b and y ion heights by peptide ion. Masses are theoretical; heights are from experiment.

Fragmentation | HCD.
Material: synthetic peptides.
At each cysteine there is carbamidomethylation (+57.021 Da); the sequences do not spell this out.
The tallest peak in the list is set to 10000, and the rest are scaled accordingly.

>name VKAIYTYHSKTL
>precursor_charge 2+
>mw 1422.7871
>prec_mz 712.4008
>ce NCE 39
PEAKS
132.10;743 = y1+
228.17;10000 = b2+
233.15;2568 = y2+
299.21;7329 = b3+
361.24;2361 = y3+
412.29;814 = b4+
448.28;3101 = y4+
585.34;7563 = y5+
748.40;2269 = y6+
849.45;2678 = y7+
976.53;988 = b8+
1012.51;3455 = y8+
1125.59;1908 = y9+
1196.63;3879 = y10+
$$$$

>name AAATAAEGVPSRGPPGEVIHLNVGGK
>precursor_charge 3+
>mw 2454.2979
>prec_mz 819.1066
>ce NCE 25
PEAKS
143.08;1265 = b2+
147.11;133 = y1+
204.13;72 = y2+
214.12;1726 = b3+
261.16;318 = y3+
315.17;2588 = b4+
360.22;204 = y4+
362.71;253 = y7++
386.20;2448 = b5+
419.25;172 = y8++
457.24;1406 = b6+
468.78;97 = y9++
474.27;491 = y5+
533.31;50 = y10++
570.29;204 = b13++
586.28;1102 = b7+
610.34;66 = y12++
618.82;98 = b14++
643.30;794 = b8+
658.87;235 = y13++
687.38;134 = y14++
742.37;1342 = b9+
760.38;93 = b17++
765.43;142 = y15++
808.95;224 = y16++
809.91;329 = b18++
837.49;393 = y8+
857.47;10000 = y17++
907.01;1339 = y18++
934.98;154 = b20++
935.52;7354 = y19++
991.53;606 = b21++
1000.04;4534 = y20++
1035.56;5967 = y21++
1048.55;88 = b22++
1071.08;2810 = y22++
1082.56;82 = b12+
1098.08;100 = b23++
1121.60;1172 = y23++
1139.58;150 = b13+
1157.12;520 = y24++
1219.68;226 = y12+
1373.75;149 = y14+
$$$$

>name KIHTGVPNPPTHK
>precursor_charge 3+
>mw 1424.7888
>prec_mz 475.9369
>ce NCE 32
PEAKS
147.11;500 = y1+
242.19;172 = b2+
269.16;455 = b5++
284.17;548 = y2+
290.17;1743 = y5++
318.70;916 = b6++
347.19;69 = y6++
367.22;1277 = b7++
379.25;333 = b3+
385.22;371 = y3+
395.71;1550 = y7++
424.24;457 = b8++
480.29;254 = b4+
482.27;2112 = y4+
521.30;68 = b10++
537.31;681 = b5+
579.32;10000 = y5+
592.81;231 = y11++
636.38;4177 = b6+
693.37;994 = y6+
733.44;83 = b7+
790.42;1097 = y7+
847.48;836 = b8+
1047.56;73 = y10+
$$$$

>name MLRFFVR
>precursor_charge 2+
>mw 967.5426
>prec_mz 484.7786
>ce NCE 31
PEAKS
175.12;10000 = y1+
245.13;1121 = b2+
274.19;587 = y2+
362.72;1008 = y5++
401.23;1235 = b3+
419.26;834 = y6++
421.26;1553 = y3+
548.30;905 = b4+
568.32;5288 = y4+
695.37;4666 = b5+
794.44;5410 = b6+
$$$$

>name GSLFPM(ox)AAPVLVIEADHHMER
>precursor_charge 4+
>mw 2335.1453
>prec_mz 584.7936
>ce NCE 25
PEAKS
145.06;256 = b2+
175.12;307 = y1+
258.14;1375 = b3+
355.16;313 = y5++
379.84;261 = y9+++
405.21;701 = b4+
412.86;274 = y10+++
448.20;316 = y7++
512.72;946 = y8++
515.93;889 = y13+++
569.26;2524 = y9++
612.30;356 = y16+++
618.79;1885 = y10++
644.65;10000 = y17+++
675.34;2197 = y11++
693.68;1459 = y18+++
720.34;698 = b7+
721.35;289 = b20+++
724.87;1707 = y12++
773.40;5098 = y13++
791.38;462 = b8+
808.91;316 = y14++
844.43;673 = y15++
$$$$

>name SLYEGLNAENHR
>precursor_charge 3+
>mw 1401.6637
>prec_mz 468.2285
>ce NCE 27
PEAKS
175.12;594 = y1+
201.12;2903 = b2+
213.61;41 = y3++
312.18;445 = y2+
313.65;193 = y5++
364.19;306 = b3+
370.68;858 = y6++
426.22;1092 = y3+
427.22;726 = y7++
455.73;5010 = y8++
493.23;64 = b4+
520.25;3506 = y9++
550.25;50 = b5+
555.26;1438 = y4+
601.78;10000 = y10++
626.30;1707 = y5+
658.32;205 = y11++
740.34;2832 = y6+
853.43;294 = y7+
910.45;2310 = y8+
1039.49;272 = y9+
$$$$

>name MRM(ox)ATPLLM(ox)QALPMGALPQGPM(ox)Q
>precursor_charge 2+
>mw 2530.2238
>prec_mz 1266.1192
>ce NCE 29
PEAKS
147.08;266 = y1+
294.11;222 = y2+
391.16;1525 = y3+
448.19;1976 = y4+
506.22;234 = b4+
576.24;224 = y5+
607.27;847 = b5+
673.30;10000 = y6+
695.36;242 = b12++
786.38;1002 = y7+
817.41;256 = b7+
857.42;109 = y8+
914.44;224 = y9+
930.49;463 = b8+
1045.48;125 = y10+
1077.53;286 = b9+
1142.53;2476 = y11+
1193.08;156 = b22++
1205.58;167 = b10+
1255.62;253 = y12+
1276.62;351 = b11+
1389.71;2532 = b12+
1617.80;350 = b14+
1745.86;534 = b16+
1858.94;3013 = b17+
1924.97;138 = y18+
1955.99;137 = b18+
$$$$